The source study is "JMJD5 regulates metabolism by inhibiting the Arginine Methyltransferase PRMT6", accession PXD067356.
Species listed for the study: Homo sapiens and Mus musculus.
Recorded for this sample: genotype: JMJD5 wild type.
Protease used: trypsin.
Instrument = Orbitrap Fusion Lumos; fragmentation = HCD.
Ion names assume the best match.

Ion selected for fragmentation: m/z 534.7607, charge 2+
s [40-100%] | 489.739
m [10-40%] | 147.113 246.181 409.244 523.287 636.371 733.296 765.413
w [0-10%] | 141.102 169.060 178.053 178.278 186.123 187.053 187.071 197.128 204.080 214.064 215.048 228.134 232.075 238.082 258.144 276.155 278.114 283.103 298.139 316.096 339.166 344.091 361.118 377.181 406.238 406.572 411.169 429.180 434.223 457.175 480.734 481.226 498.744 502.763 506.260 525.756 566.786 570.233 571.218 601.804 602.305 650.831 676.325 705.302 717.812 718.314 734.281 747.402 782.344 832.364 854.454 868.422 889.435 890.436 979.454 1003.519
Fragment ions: 147.113 (y_1 +K), 246.181 (y_2 +V), 409.244 (y_3 +Y), 361.118 (b_3 +AEC[Carbamidomethyl]), 525.756 (parent-H2O++)
Best candidate: AEC[Carbamidomethyl]NKGYVK (90%)
Chemical formula: C45H73N13O15S
Calculated mass: 1067.5070 Da
Mass error: -0.1 ppm
Backbone bonds with an ion: 4 of 8
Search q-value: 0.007
Residues whose order the peaks leave open: A1-C3, N4-G6